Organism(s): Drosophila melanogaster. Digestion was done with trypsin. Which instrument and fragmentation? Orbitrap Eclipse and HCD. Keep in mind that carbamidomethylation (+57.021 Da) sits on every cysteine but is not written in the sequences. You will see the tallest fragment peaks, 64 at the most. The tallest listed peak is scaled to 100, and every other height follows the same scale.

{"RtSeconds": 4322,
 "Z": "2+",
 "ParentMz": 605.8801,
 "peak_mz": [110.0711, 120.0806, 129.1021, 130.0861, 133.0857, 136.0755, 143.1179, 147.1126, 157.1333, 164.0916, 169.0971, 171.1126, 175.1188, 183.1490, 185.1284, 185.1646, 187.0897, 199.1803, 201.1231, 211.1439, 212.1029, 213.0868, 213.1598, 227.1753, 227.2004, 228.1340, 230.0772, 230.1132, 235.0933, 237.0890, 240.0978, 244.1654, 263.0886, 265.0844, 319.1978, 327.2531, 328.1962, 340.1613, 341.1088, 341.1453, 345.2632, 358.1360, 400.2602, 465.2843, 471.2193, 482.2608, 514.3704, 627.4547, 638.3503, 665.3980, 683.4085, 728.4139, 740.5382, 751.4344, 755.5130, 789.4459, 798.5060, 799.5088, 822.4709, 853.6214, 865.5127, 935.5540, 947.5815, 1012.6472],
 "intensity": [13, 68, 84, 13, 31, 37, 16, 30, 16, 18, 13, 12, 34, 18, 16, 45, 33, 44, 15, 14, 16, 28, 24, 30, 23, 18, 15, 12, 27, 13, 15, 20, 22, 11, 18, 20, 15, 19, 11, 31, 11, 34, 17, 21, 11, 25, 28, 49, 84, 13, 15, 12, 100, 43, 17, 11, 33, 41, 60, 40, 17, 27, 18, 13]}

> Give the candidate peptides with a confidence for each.
* DNQILILLLR (99%)

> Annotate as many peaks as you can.
740.5382 [y6+], 627.4547 [y5+], 853.6214 [y7+], 358.1360 [b3+], 175.1188 [y1+], 514.3704 [y4+], 230.0772 [b2+], 341.1088 [b3-NH3+], 471.2193 [b4+]
Apparently also in the isolation window: VLTAAGGLSLLALGVYTAK [z=3] - 147.1126 [y1+], 213.1598 [b2+], 319.1978 [y3+], 482.2608 [y4+], 638.3503 [y6+], 683.4085 [b8+], 751.4344 [y7+], 822.4709 [y8+], 935.5540 [y9+]